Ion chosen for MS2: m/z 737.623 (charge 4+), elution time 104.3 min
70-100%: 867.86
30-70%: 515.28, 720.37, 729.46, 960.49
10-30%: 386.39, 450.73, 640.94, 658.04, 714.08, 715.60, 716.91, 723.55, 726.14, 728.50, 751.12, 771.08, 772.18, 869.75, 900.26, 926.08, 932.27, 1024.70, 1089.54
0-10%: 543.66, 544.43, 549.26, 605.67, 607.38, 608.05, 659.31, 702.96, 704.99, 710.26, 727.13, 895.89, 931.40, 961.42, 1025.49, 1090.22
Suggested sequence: [+229.1629]-ISNGGLEEGQPVDLVLSC[+57.0215]VDNFEAR (fairly high)
Calculated mass: 2946.4596 Da; Intensity explained: 40%; Cleavages seen: 9 of 24; Source protein: Ubiquitin-like modifier-activating enzyme 5 (Uba5, Q8VE47); Position in protein: 162-186; Protein's organism: Mus musculus
Explained peaks: 867.86 y15++, 515.28 b8++, 1024.70 y18++, 771.08 b6+, 658.04 b5+, 751.12 y6+, 926.08 b16++, 869.75 b15++, 900.26 b7+, 549.26 y9++, 931.40 y16++, 605.67 y10++

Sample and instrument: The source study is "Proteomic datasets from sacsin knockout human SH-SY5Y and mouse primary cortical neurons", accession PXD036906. Sample: Mus musculus. Proteolysis: trypsin. The technique used to fragment the peptides was CID. MS2 resolution: low (0.5 m/z tolerance).